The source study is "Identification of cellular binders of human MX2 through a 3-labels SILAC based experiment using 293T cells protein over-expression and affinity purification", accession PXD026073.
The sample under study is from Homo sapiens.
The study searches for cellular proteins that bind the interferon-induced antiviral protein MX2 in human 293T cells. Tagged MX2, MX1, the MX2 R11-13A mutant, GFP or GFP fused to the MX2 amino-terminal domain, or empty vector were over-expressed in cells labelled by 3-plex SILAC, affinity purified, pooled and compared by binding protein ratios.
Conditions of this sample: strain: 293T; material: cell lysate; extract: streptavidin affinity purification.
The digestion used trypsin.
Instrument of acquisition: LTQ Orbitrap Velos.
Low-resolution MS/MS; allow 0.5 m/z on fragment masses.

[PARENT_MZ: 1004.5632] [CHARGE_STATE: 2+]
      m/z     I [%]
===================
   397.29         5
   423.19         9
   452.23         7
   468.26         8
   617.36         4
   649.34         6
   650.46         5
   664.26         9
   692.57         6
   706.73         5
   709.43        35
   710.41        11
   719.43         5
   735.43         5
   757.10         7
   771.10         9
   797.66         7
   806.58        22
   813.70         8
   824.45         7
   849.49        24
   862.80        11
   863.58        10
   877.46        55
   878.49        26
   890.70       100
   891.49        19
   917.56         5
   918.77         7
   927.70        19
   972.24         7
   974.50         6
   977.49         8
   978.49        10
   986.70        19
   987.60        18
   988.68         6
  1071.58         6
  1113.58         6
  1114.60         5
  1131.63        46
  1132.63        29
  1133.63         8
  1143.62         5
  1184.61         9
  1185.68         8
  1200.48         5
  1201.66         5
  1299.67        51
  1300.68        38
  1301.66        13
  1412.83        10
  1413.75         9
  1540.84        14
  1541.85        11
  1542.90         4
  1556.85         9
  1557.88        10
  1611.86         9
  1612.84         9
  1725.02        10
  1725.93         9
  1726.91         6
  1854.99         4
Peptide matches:
- VEGR(+10)PGASLPPLDLQALEK(+8) | 0.99
Modifications: a heavy SILAC label on R4 and a heavy SILAC label on K19
Calculated monoisotopic mass: 2007.1120 Da
Explained intensity: 72%
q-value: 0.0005
Assigned peaks:
397.29: y3
452.23: b4
468.26: y4
649.34: a7
709.43: y6
710.41: y6 M+1
771.10: b15^2+
806.58: b16^2+ or y7-H2O
824.45: y7
849.49: a9
877.46: b9
878.49: b9 M+1
890.70: y17^2+
927.70: b18^2+
974.50: b10
1071.58: b11
1113.58: y10-H2O
1131.63: y10
1132.63: y10 M+1
1184.61: b12
1185.68: b12 M+1
1299.67: b13
1300.68: b13 M+1
1412.83: b14
1413.75: b14 M+1
1540.84: b15
1541.85: b15 M+1
1556.85: y15
1557.88: y15 M+1
1611.86: b16
1612.84: b16 M+1
1725.02: b17
1725.93: b17 M+1